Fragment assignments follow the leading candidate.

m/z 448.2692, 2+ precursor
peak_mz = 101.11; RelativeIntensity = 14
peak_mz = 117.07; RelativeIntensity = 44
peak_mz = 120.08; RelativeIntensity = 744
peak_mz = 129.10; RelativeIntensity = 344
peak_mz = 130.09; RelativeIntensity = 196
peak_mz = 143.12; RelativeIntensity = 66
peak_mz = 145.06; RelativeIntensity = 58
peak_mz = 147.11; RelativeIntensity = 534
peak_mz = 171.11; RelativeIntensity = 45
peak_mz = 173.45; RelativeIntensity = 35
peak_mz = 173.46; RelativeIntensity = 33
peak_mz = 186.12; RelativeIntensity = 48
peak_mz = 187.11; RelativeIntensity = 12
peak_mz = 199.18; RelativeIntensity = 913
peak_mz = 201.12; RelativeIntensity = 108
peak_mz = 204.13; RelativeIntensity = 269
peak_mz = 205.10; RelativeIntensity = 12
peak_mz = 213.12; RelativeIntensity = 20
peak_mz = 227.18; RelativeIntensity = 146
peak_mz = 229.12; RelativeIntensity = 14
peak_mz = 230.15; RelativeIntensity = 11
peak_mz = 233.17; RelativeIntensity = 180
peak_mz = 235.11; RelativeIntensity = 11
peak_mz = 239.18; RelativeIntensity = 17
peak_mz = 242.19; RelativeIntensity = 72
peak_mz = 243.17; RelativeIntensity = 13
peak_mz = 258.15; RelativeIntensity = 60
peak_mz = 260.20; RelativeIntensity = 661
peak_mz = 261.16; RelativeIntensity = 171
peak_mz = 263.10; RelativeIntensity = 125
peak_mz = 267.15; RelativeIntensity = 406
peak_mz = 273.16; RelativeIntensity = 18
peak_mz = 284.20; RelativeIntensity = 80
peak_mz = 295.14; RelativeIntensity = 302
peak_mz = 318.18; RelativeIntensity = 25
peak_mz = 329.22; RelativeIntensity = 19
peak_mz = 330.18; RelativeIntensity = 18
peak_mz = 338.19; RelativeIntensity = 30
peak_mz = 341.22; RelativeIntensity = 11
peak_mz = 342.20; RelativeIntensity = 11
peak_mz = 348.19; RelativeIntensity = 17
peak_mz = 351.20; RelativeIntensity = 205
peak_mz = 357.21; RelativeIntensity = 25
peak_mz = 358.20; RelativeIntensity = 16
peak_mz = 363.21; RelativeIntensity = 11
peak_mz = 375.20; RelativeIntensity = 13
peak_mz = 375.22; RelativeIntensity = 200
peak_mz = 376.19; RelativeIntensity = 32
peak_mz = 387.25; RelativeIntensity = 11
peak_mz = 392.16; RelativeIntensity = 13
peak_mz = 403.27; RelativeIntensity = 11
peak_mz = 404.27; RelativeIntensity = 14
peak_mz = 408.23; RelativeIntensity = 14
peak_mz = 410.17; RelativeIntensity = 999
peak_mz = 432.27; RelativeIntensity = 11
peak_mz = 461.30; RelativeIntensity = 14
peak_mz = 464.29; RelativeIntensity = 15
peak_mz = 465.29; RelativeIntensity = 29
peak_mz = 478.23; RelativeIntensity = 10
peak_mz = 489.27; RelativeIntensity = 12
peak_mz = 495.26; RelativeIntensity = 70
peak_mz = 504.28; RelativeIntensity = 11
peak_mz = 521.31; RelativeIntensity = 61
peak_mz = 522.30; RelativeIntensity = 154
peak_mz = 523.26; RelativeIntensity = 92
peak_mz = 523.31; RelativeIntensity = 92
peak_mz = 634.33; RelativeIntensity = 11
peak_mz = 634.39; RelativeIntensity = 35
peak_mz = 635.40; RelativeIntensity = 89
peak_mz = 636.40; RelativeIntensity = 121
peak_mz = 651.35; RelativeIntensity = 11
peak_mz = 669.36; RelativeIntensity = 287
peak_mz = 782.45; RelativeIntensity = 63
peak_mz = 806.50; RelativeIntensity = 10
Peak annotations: {"147.11": "y1", "260.20": "y2", "375.22": "y3", "522.30": "y4", "669.36": "y5", "782.45": "y6", "227.18": "b2", "521.31": "b4", "129.10": "y1-H2O", "130.09": "y1-NH3", "242.19": "y2-H2O", "243.17": "y2-NH3", "357.21": "y3-H2O", "358.20": "y3-NH3", "504.28": "y4-H2O", "651.35": "y5-H2O", "199.18": "a2", "201.12": "int. DI-CO", "229.12": "int. DI", "233.17": "int. IF-CO", "235.11": "int. FD-CO", "261.16": "int. IF", "263.10": "int. FD", "267.15": "int. FF-CO", "295.14": "int. FF", "376.19": "int. FDI", "408.23": "int. IFF", "410.17": "int. FFD", "523.26": "int. IFFD", "101.11": "imm(K)", "120.08": "imm(F)"}
ID: IIFFDIK
Confidence: 99%
Modified residues: none
Error: +2.6 ppm
Backbone bonds with an ion: 6 of 6
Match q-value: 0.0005
Precursor neutral mass: 894.524 Da

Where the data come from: Organism(s): Fusobacterium nucleatum subsp. nucleatum ATCC 23726. Proteins were cut into peptides with trypsin. Mass spectrometer Orbitrap Fusion, fragmentation HCD.